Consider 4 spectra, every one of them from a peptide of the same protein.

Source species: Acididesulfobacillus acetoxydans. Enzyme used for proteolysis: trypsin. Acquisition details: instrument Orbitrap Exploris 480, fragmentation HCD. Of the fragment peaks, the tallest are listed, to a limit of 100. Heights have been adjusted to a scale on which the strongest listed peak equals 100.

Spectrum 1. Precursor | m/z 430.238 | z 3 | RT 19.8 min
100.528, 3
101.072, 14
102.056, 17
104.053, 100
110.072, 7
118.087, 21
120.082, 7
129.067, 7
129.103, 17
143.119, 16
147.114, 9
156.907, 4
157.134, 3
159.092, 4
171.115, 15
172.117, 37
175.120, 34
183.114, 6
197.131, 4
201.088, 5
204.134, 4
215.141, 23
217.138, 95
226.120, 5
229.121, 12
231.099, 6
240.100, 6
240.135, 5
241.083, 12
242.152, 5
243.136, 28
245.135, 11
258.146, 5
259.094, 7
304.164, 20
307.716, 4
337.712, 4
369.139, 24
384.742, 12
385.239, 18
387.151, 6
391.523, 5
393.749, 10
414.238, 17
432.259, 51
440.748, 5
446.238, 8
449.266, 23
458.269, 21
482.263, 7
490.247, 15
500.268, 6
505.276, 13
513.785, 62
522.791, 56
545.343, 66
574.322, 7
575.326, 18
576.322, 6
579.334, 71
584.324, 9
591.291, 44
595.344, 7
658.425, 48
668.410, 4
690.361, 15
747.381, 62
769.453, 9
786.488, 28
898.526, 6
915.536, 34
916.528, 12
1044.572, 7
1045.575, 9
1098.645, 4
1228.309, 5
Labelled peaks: 175.12 y1, 304.16 y2, 432.26 y3, 545.34 y4, 658.43 y5, 786.49 y6, 393.75 y6(2+), 915.54 y7, 458.27 y7(2+), 1044.57 y8, 522.79 y8(2+), 579.33 y9(2+), 245.14 b2, 384.74 y6-H2O(2+), 385.24 y6-NH3(2+), 449.27 y7-H2O(2+), 513.79 y8-H2O(2+), 217.14 a2, 215.14 LE-CO internal, 231.10 EE-CO internal, 240.14 KE-H2O internal, 241.08 EE-H2O internal, 242.15 QL internal, 243.14 LE internal, 258.15 KE internal, 259.09 EE internal, 387.15 EEQ internal, 101.07 imm(Q), 102.06 imm(E), 104.05 imm(M), 1045.58 y8 13C
Interpretation: MLEEQLLKER
Confidence: 0.99
Lower-ranked matches: none close
Likely interfering peptide: LGVTWER (2+, m/z 430.74): 171.12 b2, 490.25 y3, 591.29 y4, 690.36 y5, 747.38 y6

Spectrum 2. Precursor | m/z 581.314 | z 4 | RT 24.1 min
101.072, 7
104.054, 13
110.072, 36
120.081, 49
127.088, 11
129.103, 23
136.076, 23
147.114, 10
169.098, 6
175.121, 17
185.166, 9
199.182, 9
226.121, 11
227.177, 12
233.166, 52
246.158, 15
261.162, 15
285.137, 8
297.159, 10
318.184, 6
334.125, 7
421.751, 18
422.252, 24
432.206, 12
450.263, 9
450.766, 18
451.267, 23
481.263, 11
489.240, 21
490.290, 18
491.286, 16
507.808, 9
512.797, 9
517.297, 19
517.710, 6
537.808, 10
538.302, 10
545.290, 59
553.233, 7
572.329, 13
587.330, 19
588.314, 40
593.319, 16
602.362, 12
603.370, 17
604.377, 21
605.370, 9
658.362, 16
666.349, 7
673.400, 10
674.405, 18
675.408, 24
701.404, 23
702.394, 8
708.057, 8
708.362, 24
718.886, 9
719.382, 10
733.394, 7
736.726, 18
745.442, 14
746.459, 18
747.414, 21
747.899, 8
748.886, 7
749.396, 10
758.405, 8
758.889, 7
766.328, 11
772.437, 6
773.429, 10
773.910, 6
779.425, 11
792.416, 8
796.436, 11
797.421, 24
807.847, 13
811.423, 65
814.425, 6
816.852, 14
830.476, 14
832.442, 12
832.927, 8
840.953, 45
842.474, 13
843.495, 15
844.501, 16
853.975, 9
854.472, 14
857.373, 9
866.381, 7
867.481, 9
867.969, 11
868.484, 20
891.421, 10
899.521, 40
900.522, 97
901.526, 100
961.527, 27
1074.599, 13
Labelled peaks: 175.12 y1, 246.16 y2, 489.24 y4, 588.31 y5, 701.40 y6, 792.42 y14(2+), 840.95 y15(2+), 593.32 y16(3+), 432.21 b4, 545.29 b5, 718.89 b13(2+), 811.42 b15(2+), 867.97 b16(2+), 747.90 y13-H2O(2+), 832.44 y15-NH3(2+), 517.30 a5, 101.07 imm(Q), 104.05 imm(M), 719.38 b13(2+) 13C
Interpretation: RMGSLPPAERPLMGQIVNEAR
Confidence: 0.99
Lower-ranked matches: none close

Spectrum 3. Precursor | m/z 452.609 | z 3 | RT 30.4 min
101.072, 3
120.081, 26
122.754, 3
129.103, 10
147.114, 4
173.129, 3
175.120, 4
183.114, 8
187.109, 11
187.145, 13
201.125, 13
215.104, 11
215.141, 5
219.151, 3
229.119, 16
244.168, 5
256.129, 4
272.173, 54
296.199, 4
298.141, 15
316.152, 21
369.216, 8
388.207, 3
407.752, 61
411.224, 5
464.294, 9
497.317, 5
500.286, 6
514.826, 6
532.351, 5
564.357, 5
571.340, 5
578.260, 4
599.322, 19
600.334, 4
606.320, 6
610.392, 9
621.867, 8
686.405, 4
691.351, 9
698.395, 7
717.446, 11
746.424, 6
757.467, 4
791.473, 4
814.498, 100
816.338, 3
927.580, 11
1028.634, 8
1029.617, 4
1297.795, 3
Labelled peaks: 147.11 y1, 244.17 y2, 717.45 y6, 814.50 y7, 407.75 y7(2+), 927.58 y8, 464.29 y8(2+), 1028.63 y9, 514.83 y9(2+), 564.36 y10(2+), 621.87 y11(2+), 229.12 b2, 129.10 y1-H2O, 411.22 b4-H2O, 791.47 b8-H2O, 201.13 a2, 187.11 DV-CO internal, 187.15 TL-CO internal, 215.10 DV internal, 215.14 TL internal, 298.14 DVT-H2O internal, 316.15 DVT internal, 369.22 TLPG internal, 571.34 PGLRF internal, 120.08 imm(F)
Interpretation: IDVTLPGLRFPK
Confidence: 0.99
Lower-ranked matches: none close
Likely interfering peptide: KLPSALFVIDPR (3+, m/z 452.61): 175.12 y1, 272.17 y2, 500.29 y4, 610.39 b6, 746.42 y6, 757.47 b7

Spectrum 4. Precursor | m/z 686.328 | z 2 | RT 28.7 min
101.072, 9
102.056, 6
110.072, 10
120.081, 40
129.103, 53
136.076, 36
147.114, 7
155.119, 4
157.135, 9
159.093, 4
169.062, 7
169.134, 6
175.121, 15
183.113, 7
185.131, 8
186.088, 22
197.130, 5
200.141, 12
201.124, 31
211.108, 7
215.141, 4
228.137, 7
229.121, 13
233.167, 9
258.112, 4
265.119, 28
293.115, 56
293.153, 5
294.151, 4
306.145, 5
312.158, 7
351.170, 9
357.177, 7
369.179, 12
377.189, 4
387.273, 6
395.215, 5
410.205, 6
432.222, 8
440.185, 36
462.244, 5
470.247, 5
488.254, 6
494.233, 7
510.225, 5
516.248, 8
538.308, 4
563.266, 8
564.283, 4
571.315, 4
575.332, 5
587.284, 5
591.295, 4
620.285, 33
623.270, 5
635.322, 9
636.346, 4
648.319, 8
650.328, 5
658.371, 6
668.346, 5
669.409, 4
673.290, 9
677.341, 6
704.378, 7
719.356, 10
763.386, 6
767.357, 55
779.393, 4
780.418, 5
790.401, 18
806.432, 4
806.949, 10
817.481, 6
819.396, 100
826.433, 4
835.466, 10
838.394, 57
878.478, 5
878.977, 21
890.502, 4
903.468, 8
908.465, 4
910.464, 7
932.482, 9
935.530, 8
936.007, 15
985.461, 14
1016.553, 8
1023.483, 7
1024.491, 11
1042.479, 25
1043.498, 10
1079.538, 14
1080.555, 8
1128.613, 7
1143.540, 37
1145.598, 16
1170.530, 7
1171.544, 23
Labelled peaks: 175.12 y1, 432.22 y4, 563.27 y5, 620.29 y6, 767.36 y7, 838.39 y8, 985.46 y9, 1042.48 y10, 1143.54 y11, 229.12 b2, 1024.49 y10-H2O, 211.11 b2-H2O, 312.16 b3-H2O, 369.18 b4-H2O, 516.25 b5-H2O, 587.28 b6-H2O, 102.06 a1, 201.12 a2, 258.11 GAE internal, 306.15 TGF internal, 120.08 imm(F)
Interpretation: EVTGFAFGMGAER
Confidence: 0.99
Lower-ranked matches: none close
Likely interfering peptide: VQELLAAGMDVAR (2+, m/z 686.88): 228.14 b2, 357.18 b3, 591.30 y5, 648.32 y6, 719.36 y7

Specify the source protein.
Phenylalanine--tRNA ligase alpha subunit (pheS, A0A8S0WVZ3).

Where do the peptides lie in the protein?
RMGSLPPAERPLMGQIVNEAR (48-68), MLEEQLLKER (81-90), IDVTLPGLRFPK (96-107), EVTGFAFGMGAER (306-318).

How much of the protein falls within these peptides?
56 of 343 residues; coverage 16%.